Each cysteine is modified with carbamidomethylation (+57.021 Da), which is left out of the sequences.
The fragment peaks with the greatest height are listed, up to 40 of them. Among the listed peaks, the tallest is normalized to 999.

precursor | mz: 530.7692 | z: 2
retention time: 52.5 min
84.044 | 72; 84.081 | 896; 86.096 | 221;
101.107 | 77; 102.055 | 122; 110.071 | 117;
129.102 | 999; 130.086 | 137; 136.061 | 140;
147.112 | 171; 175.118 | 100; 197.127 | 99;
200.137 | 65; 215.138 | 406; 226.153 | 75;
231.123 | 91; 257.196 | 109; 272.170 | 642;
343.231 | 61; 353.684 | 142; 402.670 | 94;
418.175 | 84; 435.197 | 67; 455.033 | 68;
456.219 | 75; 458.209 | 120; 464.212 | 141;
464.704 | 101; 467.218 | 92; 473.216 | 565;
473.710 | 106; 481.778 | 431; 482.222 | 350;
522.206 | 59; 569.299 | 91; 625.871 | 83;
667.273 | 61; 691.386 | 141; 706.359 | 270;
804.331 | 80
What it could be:
1. KKHLDS[Phospho]PR	firm, 99%
PTMs: phosphorylation on S6; Chemical formula: C42H74N15O15P; Calculated mass: 1059.5226 Da; Error: +1.1 ppm; Matched intensity: 48%; Bond coverage: 4 of 7; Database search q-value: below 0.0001; Measured neutral mass: 1059.524 Da; Stretches of unproven order: L4-S6
Interpreted peaks: 175.118 [y1]; 272.170 [y2]; 667.273 [y5]; 804.331 [y6]; 402.670 [y6++]; 257.196 [b2]; 456.219 [y4-H3PO4]; 569.299 [y5-H3PO4]; 706.359 [y6-H3PO4]; 353.684 [y6-H3PO4++]; 458.209 [y7-NH3++]; 691.386 [b6-H3PO4]; 435.197 [b7-NH3++]; 101.107 [a1]; 481.778 [parent-H3PO4++]; 84.081 [K-NH3 immonium]; 86.096 [L/I immonium]; 110.071 [H immonium]

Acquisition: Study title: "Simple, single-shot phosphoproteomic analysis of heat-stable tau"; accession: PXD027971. The study covers Macaca mulatta and Rattus norvegicus. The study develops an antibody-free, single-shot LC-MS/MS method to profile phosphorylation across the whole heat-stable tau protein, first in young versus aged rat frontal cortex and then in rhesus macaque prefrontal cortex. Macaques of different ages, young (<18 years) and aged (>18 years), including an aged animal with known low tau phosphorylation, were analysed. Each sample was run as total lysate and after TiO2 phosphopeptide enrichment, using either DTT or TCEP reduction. Experimental condition: material: dorsolateral prefrontal cortex; time: 28.6 years of age; age group: aged; extract: heat-stable fraction, TiO2 phosphopeptide enrichment. The peptides result from digestion with trypsin. Mass spectrometer used: Q Exactive.